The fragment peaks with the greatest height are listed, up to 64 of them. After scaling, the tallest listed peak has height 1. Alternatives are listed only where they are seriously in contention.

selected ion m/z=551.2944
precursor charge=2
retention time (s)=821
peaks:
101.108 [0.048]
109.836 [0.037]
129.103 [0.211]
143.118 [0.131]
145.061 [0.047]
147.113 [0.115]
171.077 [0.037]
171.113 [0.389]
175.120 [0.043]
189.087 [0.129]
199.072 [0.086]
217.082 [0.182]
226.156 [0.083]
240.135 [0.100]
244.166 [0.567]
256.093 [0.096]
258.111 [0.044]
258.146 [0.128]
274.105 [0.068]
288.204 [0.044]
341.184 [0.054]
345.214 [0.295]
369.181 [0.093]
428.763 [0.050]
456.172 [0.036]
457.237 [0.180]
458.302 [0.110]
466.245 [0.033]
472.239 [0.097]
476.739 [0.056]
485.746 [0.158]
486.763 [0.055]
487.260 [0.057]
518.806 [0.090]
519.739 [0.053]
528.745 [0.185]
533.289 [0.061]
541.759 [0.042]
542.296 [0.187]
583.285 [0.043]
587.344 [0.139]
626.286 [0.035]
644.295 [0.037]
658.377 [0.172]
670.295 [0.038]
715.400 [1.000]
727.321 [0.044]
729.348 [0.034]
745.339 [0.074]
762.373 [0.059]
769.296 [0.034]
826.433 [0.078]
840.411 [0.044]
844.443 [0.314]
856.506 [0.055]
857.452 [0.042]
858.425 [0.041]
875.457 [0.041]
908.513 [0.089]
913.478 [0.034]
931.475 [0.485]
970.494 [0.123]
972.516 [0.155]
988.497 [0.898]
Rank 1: LGSEGAEITPK
Probability correct: 99%
Other candidates: none
Chemical formula: C47H80N12O18
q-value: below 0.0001
Protein: Large ribosomal subunit protein uL3 (rpl3, Q6LX10)
Protein positions: 267-277
Taxon: Methanococcus maripaludis
Observed mass: 1100.574 Da
Peaks accounted for:
715.400 → y(7)
988.497 → y(10)
244.166 → y(2)
931.475 → y(9)
171.113 → b(2)
844.443 → y(8)
345.214 → y(3)
129.103 → y(1)-H2O
217.082 → SE internal
457.237 → y(9)-H2O++
658.377 → y(6)
485.746 → y(10)-H2O++
587.344 → y(5)
143.118 → a(2)
189.087 → SE-CO internal
258.146 → b(3)
970.494 → y(10)-H2O
147.113 → y(1)
458.302 → y(4)
240.135 → b(3)-H2O
256.093 → GSE-H2O internal
369.181 → b(4)-H2O
199.072 → SE-H2O internal
226.156 → y(2)-H2O
826.433 → y(8)-H2O
274.105 → GSE internal
101.108 → imm(K)
145.061 → GS internal
258.111 → EGA internal
840.411 → b(9)-H2O
858.425 → b(9)
644.295 → b(7)
466.245 → y(9)++

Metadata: Species in the dataset: Nitratidesulfovibrio vulgaris str. Hildenborough and Methanococcus maripaludis S2. Experimental condition: treatment: monoculture; material: whole cells; medium: CCMA medium, anaerobic, 37 °C; time: stationary phase. The digestion used trypsin. Which instrument and fragmentation? Orbitrap Exploris 480 and HCD.